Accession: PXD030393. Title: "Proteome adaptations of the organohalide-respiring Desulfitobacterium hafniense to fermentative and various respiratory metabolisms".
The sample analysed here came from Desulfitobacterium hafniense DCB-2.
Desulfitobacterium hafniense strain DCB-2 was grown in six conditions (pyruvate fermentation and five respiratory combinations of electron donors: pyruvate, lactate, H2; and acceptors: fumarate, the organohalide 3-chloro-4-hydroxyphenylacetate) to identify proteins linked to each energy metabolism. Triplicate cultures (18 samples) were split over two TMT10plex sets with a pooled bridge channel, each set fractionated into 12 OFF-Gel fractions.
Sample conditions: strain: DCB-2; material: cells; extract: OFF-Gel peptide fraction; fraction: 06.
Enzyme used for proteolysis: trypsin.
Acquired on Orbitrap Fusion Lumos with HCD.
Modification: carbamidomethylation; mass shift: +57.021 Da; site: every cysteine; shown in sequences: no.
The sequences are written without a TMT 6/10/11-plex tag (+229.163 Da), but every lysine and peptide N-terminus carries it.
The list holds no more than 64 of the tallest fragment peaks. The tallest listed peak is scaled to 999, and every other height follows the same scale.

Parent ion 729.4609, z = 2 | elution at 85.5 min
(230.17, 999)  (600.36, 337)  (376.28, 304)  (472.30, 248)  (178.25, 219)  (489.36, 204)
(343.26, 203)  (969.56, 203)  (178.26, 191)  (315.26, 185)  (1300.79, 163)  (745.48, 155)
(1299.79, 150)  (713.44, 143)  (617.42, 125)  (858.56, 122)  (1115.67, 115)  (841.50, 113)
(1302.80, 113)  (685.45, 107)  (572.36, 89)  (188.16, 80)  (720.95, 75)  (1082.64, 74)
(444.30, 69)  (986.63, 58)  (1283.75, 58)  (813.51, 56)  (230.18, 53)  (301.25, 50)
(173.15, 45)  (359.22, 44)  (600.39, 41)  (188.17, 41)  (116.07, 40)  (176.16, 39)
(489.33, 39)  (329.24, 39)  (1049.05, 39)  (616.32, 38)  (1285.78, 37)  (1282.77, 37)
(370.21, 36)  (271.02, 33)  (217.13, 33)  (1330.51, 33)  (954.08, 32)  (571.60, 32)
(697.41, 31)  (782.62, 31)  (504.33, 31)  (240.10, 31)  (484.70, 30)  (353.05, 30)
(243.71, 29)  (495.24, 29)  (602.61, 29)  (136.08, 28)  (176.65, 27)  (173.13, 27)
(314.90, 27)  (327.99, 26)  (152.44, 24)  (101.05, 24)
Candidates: {"IEQIQQLK": 0.99}
Modifications: only the fixed ones | Chemical formula: C60[13C]8H118N14[15N]2O18 | Precursor mass error: +3.7 ppm | Intensity explained: 66% | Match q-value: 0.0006 | Taxon: Desulfitobacterium hafniense | Precursor neutral mass: 1456.907 Da | Stretches of unproven order: none
Annotation: 230.17 (whole tag), 315.26 (a1), 343.26 (b1), 370.21 (internal QIQ), 376.28 (y1), 444.30 (a2), 472.30 (b2), 489.36 (y2), 572.36 (a3), 600.36 (b3), 600.39 (y3-NH3), 617.42 (y3), 685.45 (a4), 713.44 (b4), 720.95 (p-NH3 2+), 745.48 (y4), 813.51 (a5), 841.50 (b5), 858.56 (y5), 969.56 (b6), 986.63 (y6), 1082.64 (b7), 1115.67 (y7)